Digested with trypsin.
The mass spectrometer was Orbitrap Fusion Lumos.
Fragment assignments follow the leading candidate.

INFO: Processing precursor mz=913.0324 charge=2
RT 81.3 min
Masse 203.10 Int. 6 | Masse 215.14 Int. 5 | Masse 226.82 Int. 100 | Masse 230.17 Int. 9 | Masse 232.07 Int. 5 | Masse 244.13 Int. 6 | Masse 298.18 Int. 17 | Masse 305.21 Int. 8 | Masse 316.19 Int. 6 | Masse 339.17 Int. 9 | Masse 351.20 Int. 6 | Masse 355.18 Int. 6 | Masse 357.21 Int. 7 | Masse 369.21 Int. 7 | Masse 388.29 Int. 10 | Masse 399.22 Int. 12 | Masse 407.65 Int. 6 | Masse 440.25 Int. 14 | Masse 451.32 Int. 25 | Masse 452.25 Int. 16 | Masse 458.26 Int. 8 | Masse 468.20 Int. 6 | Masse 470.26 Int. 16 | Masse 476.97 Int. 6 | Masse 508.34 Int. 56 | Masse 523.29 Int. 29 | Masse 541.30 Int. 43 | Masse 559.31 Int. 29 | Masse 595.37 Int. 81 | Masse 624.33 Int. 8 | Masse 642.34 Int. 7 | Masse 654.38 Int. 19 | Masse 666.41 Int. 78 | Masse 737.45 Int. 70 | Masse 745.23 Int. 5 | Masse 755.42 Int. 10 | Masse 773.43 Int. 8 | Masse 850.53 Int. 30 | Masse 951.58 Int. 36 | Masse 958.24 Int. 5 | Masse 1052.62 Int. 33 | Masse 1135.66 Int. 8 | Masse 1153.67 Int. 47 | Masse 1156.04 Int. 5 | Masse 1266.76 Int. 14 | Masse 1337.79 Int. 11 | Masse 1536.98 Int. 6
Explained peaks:
451.32,y_1
508.34,y_2
595.37,y_3
666.41,y_4
737.45,y_5
850.53,y_6
951.58,y_7
1052.62,y_8
1153.67,y_9
1266.76,y_10
1337.79,y_11
203.10,b_2
316.19,b_3
559.31,b_6
773.43,b_8
1135.66,y_9-H2O
298.18,b_3-H2O
399.22,b_4-H2O
470.26,b_5-H2O
541.30,b_6-H2O
654.38,b_7-H2O
755.42,b_8-H2O
215.14,internal-TL
244.13,internal-TAA
357.21,internal-LTAA
305.21,tag ion
Peptide candidates:
#1 TTLTAAITTTLAASGK[+304.2071] (confidence 99%)
Modifications: a TMTpro tag on K16
Theoretical neutral mass: 1824.0529 Da
Explained intensity: 71%
Bond coverage: 13 of 15
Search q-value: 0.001